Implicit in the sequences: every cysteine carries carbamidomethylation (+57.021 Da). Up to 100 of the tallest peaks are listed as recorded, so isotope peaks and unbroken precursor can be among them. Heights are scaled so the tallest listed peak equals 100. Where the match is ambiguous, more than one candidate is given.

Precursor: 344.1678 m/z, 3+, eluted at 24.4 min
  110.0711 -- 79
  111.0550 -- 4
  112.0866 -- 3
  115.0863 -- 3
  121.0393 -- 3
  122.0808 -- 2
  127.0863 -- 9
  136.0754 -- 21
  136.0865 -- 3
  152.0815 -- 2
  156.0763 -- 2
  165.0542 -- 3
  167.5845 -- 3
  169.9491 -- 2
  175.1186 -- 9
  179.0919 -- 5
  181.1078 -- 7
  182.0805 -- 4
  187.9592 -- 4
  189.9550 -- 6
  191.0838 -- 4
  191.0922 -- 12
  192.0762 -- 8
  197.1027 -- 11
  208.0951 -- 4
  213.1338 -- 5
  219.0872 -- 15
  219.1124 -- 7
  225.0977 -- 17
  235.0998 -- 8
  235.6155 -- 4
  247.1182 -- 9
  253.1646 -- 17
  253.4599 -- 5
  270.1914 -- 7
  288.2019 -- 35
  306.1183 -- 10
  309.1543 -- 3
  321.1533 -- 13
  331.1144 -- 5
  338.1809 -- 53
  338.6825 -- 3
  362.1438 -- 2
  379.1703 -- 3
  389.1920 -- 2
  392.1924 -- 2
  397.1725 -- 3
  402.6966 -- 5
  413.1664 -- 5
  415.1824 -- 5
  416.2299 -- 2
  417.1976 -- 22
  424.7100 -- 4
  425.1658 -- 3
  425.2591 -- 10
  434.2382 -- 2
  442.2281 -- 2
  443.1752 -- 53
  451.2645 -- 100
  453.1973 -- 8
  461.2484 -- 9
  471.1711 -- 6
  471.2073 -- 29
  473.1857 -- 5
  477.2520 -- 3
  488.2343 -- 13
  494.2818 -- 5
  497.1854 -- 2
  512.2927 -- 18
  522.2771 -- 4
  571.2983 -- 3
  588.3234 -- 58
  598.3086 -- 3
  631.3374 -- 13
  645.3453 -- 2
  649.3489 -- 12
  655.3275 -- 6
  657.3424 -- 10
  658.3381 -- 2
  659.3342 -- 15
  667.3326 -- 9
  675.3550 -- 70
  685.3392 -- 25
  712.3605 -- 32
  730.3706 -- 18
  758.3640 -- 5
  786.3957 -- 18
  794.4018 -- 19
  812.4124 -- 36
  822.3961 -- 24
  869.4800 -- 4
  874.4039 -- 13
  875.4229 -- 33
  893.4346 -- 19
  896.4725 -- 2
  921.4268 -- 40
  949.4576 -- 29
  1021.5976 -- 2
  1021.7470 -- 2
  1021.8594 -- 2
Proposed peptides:
* M(ox)AHSHLRY (99%)
Modified residues: oxidation on M1
Error: +0.1 ppm
Source protein: Nonsense-mediated mRNA decay factor SMG9 (SMG9, Q9H0W8)
Location: 395-402
Order not shown by the fragments: none
Explained peaks: 110.0711 immonium H, 112.0866 immonium R-NH3, 136.0754 immonium Y, 182.0805 y1, 191.0838 a2, 197.1027 internal HS-CO, 225.0977 internal HS, 270.1914 internal LR, 321.1533 y2-NH3, 338.1809 y2, 379.1703 b4-CH4SO, 434.2382 y3-NH3, 442.2281 y7++, 451.2645 y3, 494.2818 internal SHLR, 571.2983 y4-NH3, 588.3234 y4, 657.3424 y5-H2O, 675.3550 y5, 794.4018 y6-H2O, 812.4124 y6

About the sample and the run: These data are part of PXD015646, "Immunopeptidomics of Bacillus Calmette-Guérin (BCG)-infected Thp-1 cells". Conditions of this sample: organism: Homo sapiens infected with Mycobacterium bovis BCG; strain: THP-1; material: macrophage-like cells (PMA-differentiated); treatment: infection with BCG-GFP; extract: HLA class I-bound peptides (W6/32 immunoprecipitation); fraction: pooled odd HPLC fractions. Note that the peptides were measured with no protease digestion. Measured on Orbitrap Fusion Lumos.